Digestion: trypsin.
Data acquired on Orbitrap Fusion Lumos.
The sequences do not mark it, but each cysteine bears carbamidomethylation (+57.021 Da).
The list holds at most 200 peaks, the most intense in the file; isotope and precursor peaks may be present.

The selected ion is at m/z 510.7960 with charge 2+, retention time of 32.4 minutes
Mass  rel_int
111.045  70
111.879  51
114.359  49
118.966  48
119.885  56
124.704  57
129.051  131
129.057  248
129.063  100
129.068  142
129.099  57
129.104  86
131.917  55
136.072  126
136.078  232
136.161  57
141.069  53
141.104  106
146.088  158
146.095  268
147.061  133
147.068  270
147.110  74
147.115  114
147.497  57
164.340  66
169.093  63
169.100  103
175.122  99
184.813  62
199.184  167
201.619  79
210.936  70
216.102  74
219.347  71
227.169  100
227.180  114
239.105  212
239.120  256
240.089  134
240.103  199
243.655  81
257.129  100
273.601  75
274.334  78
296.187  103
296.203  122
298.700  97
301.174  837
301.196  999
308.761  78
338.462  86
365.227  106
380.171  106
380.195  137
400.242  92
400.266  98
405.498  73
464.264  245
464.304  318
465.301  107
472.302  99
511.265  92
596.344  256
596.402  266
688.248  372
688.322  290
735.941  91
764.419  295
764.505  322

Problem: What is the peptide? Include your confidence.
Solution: QQPAPVVPGK
Match confidence: very high

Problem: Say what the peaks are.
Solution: y1-18 = 129.10, y1 = 147.12, b2-18 = 239.12, b2-17 = 240.10, b2 = 257.13, y6^2+ = 298.70, y3 = 301.20, y4 = 400.27, y6 = 596.40, y8 = 764.51